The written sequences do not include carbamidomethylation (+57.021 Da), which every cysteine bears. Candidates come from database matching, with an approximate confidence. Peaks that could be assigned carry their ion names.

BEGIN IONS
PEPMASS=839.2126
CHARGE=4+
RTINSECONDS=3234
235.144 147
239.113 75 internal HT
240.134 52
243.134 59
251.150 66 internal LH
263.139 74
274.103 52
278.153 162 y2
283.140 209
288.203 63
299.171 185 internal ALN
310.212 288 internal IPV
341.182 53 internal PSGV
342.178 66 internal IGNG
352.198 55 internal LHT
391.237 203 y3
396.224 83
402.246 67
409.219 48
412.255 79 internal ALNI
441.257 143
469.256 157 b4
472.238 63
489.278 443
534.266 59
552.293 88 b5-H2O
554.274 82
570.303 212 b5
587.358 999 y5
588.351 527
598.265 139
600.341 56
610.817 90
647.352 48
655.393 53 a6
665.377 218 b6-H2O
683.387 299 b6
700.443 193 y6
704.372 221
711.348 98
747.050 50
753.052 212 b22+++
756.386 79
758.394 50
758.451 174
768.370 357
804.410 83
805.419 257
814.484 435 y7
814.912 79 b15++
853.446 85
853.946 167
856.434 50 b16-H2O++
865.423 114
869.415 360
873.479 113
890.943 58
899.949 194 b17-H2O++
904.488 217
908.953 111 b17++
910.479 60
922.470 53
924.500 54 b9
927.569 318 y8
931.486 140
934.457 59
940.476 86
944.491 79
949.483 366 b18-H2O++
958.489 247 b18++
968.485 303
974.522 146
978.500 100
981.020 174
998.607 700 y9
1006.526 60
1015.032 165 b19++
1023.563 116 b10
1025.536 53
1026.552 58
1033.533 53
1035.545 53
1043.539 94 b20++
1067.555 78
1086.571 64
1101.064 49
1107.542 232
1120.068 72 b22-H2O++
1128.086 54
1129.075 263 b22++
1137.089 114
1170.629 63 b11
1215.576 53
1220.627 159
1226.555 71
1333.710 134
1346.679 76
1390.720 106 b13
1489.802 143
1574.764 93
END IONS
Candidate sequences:
1. FALHTLPSGVFYGHTTSVIGNGVALNIPVLMK | 99%
Modifications: none | Theoretical neutral mass: 3352.8006 Da | Precursor mass error: +6.2 ppm | Matched intensity: 48% | Bonds covered: 20 of 31 | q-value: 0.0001 | Protein match: Adenylosuccinate synthetase (purA, C7G7Z6) | Location: 49-80 | Neutral mass: 3352.821 Da
Likely co-fragmented peptide: GTLHLNDNLEILGVKEDVQTTVVTGIEM(ox)FR (4+, m/z 840.19): b4 at 409.219, y4 at 598.265, y5 at 711.348, y6 at 768.370, y7 at 869.415, y8 at 968.485, b9 at 978.500, y9 at 1067.555, b10 at 1107.542, b11 at 1220.627, b12 at 1333.710, b14 at 1489.802

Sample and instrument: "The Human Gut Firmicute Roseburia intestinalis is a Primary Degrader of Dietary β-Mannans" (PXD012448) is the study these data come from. The sample material stems from Roseburia intestinalis L1-82. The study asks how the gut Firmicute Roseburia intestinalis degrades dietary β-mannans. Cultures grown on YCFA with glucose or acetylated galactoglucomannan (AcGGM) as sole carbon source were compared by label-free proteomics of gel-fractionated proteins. Experimental condition: strain: L1-82; genome: PRJNA30005; medium: YCFA with 0.5% glucose; time: mid-exponential phase. The protease here was trypsin. These are HCD spectra acquired on Q Exactive.